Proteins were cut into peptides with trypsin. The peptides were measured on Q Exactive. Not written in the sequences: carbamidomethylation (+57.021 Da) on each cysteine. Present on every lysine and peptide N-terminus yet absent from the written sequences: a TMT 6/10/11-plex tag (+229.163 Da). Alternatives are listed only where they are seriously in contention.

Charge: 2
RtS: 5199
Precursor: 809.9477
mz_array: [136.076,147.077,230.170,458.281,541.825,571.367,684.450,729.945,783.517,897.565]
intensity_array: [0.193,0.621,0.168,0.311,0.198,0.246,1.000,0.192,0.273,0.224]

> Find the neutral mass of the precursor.
1617.881 Da [(m/z − 1.00728) × 2].

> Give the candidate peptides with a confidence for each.
LDILVNNAYAGVQ, 99%

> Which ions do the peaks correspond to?
147.077 [y1]; 458.281 [b2]; 571.367 [b3]; 684.450 [b4]; 783.517 [b5]; 897.565 [b6]; 136.076 [Imm-Y]; 230.170 [intact tag]